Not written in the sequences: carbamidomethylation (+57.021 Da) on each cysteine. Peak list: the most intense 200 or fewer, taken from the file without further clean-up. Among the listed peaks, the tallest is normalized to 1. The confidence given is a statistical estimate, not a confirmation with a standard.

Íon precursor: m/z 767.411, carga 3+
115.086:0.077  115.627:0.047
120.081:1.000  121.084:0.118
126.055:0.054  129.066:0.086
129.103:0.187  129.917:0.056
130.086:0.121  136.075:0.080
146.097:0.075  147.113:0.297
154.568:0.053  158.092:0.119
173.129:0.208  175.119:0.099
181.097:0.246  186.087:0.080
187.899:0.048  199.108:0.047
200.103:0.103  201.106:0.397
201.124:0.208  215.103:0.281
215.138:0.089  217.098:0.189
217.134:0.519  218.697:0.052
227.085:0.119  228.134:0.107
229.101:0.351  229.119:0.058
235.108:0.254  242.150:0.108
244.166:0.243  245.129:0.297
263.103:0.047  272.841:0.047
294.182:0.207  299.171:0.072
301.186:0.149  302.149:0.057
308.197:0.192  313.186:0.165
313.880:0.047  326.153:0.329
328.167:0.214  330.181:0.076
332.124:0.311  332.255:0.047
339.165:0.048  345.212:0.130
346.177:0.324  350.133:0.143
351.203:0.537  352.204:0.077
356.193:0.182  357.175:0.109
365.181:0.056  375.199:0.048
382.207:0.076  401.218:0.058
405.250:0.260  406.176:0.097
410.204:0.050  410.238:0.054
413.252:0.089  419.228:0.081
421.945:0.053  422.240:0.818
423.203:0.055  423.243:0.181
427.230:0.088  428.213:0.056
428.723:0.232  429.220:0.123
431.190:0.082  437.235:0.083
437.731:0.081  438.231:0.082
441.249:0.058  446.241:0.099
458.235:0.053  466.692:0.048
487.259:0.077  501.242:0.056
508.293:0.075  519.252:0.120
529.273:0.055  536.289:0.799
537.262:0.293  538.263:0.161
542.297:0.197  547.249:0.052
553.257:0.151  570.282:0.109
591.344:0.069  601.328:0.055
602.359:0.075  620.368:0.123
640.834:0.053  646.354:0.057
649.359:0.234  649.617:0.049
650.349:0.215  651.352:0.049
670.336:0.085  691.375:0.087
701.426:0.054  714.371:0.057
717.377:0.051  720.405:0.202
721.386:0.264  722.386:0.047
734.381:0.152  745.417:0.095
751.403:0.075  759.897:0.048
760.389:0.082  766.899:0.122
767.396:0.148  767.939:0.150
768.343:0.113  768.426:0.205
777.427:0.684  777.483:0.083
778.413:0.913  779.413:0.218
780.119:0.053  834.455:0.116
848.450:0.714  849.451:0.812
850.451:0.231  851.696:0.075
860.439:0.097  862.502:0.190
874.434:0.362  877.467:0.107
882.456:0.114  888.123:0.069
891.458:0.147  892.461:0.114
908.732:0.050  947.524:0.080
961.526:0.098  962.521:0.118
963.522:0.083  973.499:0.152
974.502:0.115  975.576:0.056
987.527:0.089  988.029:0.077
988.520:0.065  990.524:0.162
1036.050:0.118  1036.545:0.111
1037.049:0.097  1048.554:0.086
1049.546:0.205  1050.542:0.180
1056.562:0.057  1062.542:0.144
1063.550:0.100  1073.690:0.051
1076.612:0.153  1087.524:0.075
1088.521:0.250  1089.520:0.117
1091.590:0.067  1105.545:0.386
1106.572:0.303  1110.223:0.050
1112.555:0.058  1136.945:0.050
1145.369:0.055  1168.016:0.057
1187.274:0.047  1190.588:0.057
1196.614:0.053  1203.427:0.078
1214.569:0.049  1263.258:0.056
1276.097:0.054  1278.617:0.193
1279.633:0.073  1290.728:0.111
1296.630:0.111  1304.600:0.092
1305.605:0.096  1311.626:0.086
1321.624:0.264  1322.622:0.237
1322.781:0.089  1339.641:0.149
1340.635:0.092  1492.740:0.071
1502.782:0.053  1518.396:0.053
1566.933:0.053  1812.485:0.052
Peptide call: MPPPLPTRVDFSLAGALN[+0.9840]AGFK (prob. 0.99)
PTMs: deamidation on N18
Theoretical neutral mass: 2299.2035 Da
Intensity explained: 38%
From protein: Glial fibrillary acidic protein (GFAP, P14136)
Position in protein: 42-63
Measured neutral mass: 2299.211 Da
Order not fixed by the main ion series: M1-P2, R8-D10
Interpreted peaks: y1 +K (147.113), y2 +F (294.182), y3 +G (351.203), y4 +A (422.240), y5 +N[+0.9840] (537.262), y6 +L (650.349), y7 +A (721.386), y8 +G (778.413), y9 +A (849.451), y10 +L (962.521), y11 +S (1049.546), y12 +F (1196.614), y16^2 (834.455), y20^3 (691.375), b2 +MP (229.101), b3 +P (326.153), b4 +P (423.203), b5 +L (536.289), b7 +PT (734.381), y1-H2O (129.103), y1-NH3 (130.086), b8-NH3^2 (437.235), b13-H2O^2 (717.377), a2 (201.106), a5 (508.293), internal-AGA (200.103), internal-LAG (242.150), internal-PPL (308.197), internal-LAGA (313.186), internal-DFS-H2O (332.124), internal-DFS (350.133), internal-GALN[+0.9840] (357.175), internal-PPPL (405.250), internal-FSLA (419.228), imm. F (120.081), imm. F+i (121.084), y3+i (352.204), y4+i (423.243), y5+i (538.263), y6+i (651.352), y7+i (722.386), y8+i (779.413), y9+i (850.451), y10+i (963.522), y11+i (1050.542)

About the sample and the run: Biological source: Homo sapiens. Sample conditions: clinical group: histologically normal; time: adult; material: spinal cord; extract: SDS-PAGE gel protein fractionation; method: gel fractionation, LTQ Orbitrap Elite; fraction: 14. The peptides come from proteins digested with trypsin. For these spectra the fragmentation method was HCD.